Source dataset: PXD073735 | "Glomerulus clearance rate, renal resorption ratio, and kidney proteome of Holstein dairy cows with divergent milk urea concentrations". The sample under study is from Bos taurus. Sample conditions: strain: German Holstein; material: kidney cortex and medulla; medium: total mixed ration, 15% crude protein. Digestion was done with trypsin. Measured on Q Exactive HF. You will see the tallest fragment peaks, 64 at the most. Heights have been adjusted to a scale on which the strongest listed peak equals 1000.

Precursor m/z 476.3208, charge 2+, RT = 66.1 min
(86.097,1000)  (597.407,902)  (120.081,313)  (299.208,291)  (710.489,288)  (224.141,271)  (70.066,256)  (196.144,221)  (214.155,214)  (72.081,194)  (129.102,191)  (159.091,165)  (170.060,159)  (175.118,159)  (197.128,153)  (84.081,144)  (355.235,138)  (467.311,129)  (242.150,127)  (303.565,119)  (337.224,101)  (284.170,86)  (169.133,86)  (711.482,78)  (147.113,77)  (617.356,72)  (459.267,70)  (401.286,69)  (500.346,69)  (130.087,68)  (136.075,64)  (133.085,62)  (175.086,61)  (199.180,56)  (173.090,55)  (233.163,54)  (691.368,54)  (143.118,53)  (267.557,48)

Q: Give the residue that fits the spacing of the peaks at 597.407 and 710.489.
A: The difference is 113.082, which corresponds to leucine or isoleucine (L/I), residue mass 113.084.

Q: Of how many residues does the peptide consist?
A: A total of 8 residues.

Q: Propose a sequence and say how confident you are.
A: QLLPVLLR (fairly high, 95%)

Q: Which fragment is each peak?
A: 70.066 immonium P, 72.081 immonium V, 86.097 immonium L/I, 169.133 int PV-CO, 175.118 y1, 197.128 int PV, 214.155 a2, 224.141 b2-H2O, 242.150 b2, 299.208 y5++, 337.224 b3-H2O, 355.235 b3, 401.286 y3, 467.311 prec-H2O++, 597.407 y5, 710.489 y6

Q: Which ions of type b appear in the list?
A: b2 and b3.

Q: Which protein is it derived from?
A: Putative helicase MOV-10 (MOV10, Q0V8H6), residues 302 to 309.